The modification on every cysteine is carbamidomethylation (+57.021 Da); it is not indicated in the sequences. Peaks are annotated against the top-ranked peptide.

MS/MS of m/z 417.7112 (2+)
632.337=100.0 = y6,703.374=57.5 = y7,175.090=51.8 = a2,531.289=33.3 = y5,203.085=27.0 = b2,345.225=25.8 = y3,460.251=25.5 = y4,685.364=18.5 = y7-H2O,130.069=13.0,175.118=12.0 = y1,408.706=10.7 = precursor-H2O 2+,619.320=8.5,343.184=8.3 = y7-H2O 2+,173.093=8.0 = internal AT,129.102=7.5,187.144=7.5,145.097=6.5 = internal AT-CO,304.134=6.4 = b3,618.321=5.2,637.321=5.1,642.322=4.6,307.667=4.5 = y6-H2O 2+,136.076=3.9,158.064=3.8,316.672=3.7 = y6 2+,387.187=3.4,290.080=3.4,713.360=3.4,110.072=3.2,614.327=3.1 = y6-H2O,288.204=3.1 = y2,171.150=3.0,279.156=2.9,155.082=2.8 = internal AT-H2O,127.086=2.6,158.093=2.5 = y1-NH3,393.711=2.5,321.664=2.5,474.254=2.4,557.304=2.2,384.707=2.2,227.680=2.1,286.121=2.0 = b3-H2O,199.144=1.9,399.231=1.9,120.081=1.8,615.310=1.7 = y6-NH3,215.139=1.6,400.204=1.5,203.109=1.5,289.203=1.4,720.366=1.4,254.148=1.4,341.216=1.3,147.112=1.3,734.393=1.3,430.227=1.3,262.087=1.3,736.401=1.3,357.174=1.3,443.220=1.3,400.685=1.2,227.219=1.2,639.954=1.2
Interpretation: MATADGLR
How sure: 0.99
Modifications: none; Molecular formula: C33H59N11O12S; Monoisotopic mass: 833.4065 Da; Error: +1.6 ppm; Cleavages seen: 7 of 7; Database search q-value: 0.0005; Protein's organism: Homo sapiens; Observed mass: 833.408 Da; Termini: one end was not made by the enzyme

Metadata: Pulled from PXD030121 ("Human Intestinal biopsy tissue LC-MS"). The sample was sourced from Homo sapiens. Recorded for this sample: material: colon biopsy tissue; clinical group: severe ulcerative colitis; treatment: none (no infliximab history). enzyme=trypsin. Note that the data were acquired on Orbitrap Exploris 480 with HCD fragmentation.